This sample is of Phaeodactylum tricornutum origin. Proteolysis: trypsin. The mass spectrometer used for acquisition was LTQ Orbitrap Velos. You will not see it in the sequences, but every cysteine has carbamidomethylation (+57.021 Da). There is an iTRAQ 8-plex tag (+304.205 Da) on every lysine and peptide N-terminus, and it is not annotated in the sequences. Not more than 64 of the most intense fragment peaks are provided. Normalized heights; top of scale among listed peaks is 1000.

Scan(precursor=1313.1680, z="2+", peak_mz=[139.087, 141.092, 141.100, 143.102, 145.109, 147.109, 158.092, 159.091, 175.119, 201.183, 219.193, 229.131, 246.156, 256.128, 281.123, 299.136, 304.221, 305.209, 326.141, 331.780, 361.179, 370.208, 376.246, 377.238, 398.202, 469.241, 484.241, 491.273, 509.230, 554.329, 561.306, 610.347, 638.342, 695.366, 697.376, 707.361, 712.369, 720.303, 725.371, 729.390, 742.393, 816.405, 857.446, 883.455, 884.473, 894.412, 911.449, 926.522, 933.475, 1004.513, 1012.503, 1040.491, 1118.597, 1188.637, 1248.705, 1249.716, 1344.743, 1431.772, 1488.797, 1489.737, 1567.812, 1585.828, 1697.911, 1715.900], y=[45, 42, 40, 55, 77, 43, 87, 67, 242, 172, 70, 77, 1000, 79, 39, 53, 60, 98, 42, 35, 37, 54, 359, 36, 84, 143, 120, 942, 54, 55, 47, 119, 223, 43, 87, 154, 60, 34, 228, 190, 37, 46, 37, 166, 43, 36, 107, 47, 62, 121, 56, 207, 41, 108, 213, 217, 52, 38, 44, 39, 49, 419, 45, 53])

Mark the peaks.
y2+ (246.156); b2+ (491.273); y17+ (1585.828); b1+ (376.246); y1+ (175.119); b4+ (725.371); b3+ (638.342); b6+ (1040.491); y7+ (729.390); a5+ (883.455); b4-H2O+ (707.361); int(PGSGVA) (469.241); y10+ (1004.513); int(PASLD) (484.241); a3+ (610.347); y12+ (1188.637); b5+ (911.449); whole tag (305.209); y1-NH3+ (158.092); a4+ (697.376); int(PGSGV) (398.202); int(PAS) (256.128); y2-NH3+ (229.131); W immonium (159.091); y9+ (933.475); y7-NH3+ (712.369); a6+ (1012.503); int(PGSG) (299.136); y14+ (1344.743); y17-H2O+ (1567.812); y5+ (561.306); y16+ (1488.797); y15+ (1431.772); y3+ (361.179)

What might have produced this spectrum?
ADFSWEPGSGVAIAGFPASLDAR
Confidence in the match: 0.99
Alternative assignments: n/a

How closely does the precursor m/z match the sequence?
m/z calculated: 1313.1662. Resulting error: +1.4 ppm.